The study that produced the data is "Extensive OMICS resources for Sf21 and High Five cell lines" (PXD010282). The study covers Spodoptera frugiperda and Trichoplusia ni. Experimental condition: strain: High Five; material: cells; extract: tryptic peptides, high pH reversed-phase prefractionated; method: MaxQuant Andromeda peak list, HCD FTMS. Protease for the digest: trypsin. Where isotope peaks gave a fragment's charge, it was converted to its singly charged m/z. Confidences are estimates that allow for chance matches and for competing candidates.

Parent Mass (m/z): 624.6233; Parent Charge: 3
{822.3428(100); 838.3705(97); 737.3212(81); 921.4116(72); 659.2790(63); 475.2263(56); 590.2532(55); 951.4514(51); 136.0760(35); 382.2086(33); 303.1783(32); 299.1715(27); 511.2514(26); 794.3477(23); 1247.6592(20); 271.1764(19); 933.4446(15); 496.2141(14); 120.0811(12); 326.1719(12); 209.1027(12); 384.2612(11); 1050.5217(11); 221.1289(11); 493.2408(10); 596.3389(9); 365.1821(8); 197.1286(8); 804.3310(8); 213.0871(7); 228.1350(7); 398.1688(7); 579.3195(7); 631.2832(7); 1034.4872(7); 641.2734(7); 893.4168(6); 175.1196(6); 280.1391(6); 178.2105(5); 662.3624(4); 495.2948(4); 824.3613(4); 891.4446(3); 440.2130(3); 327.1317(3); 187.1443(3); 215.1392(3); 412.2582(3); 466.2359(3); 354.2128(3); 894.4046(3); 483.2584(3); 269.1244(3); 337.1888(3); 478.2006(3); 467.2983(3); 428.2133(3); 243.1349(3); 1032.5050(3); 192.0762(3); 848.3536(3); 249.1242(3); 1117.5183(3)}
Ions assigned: y1+ at 175.1196; y3+ at 303.1783; y5+ at 475.2263; y6+ at 590.2532; y7+ at 737.3212; y8+ at 838.3705; y9+ at 951.4514; y10+ at 1050.5217; b2+ at 209.1027; b3+ at 280.1391; b5+ at 496.2141; b6+ at 659.2790; b7+ at 822.3428; b8+ at 921.4116; b9+ at 1034.4872; y9-H2O+ at 933.4446; y10-H2O+ at 1032.5050; b5-H2O+ at 478.2006; b6-H2O+ at 641.2734; b7-H2O+ at 804.3310; a6+ at 631.2832; a7+ at 794.3477; a8+ at 893.4168; int LT-CO at 187.1443; int LT-H2O at 197.1286; int LT at 215.1392; int TF-CO at 221.1289; int TF at 249.1242; int YY at 327.1317; immonium F at 120.0811; immonium Y at 136.0760
Likeliest peptide: AHATDYYVLTFDGDGAR (high)
Modifications: none | Calculated mass: 1870.8486 Da | Error: -0.3 ppm | Intensity explained: 76% | Cleavages seen: 12 of 16 | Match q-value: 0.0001